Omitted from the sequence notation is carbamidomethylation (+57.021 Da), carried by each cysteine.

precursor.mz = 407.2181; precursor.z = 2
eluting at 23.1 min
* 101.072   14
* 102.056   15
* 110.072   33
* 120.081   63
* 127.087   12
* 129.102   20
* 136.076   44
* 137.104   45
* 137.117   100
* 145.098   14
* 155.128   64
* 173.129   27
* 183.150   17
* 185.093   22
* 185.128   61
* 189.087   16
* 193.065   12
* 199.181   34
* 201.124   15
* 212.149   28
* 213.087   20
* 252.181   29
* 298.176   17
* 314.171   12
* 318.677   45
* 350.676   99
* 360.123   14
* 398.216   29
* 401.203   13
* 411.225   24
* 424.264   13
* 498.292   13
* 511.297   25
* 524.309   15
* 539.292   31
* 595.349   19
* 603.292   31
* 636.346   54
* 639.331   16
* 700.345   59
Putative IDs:
1) LPDM[+15.9949]SVK[+8.0142] (95%)
Modified residues: oxidation on M4 and a heavy SILAC label on K7; Chemical formula: C28[13C]6H60N6[15N]2O12S; Monoisotopic mass: 812.4193 Da; Precursor error: +2.8 ppm; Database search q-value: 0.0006; Protein: Neuroblast differentiation-associated protein AHNAK (AHNAK, Q09666); Order not shown by the fragments: D3-V6
Fragment annotation: 137.117 -> y1-H2O | 155.128 -> y1 | 183.150 -> a2 | 298.176 -> a3 | 318.677 -> y6-CH4SO²⁺ | 350.676 -> y6²⁺ | 360.123 -> internal-PDM[+15.9949] | 398.216 -> p-H2O²⁺ | 424.264 -> y4-CH4SO | 539.292 -> y5-CH4SO | 603.292 -> y5 | 636.346 -> y6-CH4SO | 700.345 -> y6

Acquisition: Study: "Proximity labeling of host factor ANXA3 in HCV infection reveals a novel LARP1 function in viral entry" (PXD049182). Sample conditions: organism: Homo sapiens; hepatitis C virus; strain: Huh7.5; material: cell lysate streptavidin pull-down; extract: biotinylated proteins, streptavidin enrichment, in-gel trypsin digest. Proteins were cut into peptides with trypsin. Fragmentation was carried out by HCD, with Q Exactive as the instrument.